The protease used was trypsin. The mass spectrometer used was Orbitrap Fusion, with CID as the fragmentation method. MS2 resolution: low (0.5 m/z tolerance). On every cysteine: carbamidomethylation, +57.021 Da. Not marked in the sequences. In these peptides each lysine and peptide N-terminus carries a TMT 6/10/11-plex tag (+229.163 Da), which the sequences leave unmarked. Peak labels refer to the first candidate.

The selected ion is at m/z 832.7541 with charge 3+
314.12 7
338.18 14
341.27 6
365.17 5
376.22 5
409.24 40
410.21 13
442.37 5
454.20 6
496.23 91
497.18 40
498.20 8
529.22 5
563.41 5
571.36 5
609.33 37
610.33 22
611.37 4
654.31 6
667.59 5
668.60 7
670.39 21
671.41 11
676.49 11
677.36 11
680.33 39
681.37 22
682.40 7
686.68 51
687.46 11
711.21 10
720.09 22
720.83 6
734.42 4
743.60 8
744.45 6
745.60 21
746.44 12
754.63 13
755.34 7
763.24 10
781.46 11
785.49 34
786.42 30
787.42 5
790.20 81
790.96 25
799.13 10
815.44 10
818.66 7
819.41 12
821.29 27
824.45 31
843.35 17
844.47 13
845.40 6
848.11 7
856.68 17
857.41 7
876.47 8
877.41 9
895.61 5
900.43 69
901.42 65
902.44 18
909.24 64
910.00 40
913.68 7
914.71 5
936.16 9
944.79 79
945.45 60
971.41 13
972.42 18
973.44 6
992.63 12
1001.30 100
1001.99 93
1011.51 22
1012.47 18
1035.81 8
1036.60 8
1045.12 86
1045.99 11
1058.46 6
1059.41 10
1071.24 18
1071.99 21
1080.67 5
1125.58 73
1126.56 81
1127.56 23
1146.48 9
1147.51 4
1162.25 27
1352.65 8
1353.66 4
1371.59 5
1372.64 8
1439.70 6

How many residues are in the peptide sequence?
Length: 21 residues.

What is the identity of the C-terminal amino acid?
Arginine (R)

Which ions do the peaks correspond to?
338.18 is y2, 409.24 is y3, 410.21 is y3 isotope, 442.37 is b2, 496.23 is y4, 497.18 is y4 isotope, 571.36 is b3, 609.33 is y5, 670.39 is b4, 671.41 is b4 isotope, 676.49 is b10^2, 677.36 is y13-H2O^2, 680.33 is y6, 681.37 is y6 isotope, 686.68 is y13^2, 720.09 is b11^2, 734.42 is y14-H2O^2, 743.60 is y14^2, 763.24 is b12^2, 785.49 is b5, 843.35 is y7, 856.68 is y16^2, 900.43 is y8, 909.24 is b15^2, 944.79 is b16^2, 971.41 is y9, 1001.30 is b17^2, 1011.51 is b7, 1012.47 is b7 isotope, 1058.46 is y10, 1071.24 is b19-H2O^2, 1125.58 is b8, 1371.59 is y13

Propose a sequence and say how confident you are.
  VLEVDPENPESSAGYAISAYR	confident, 99%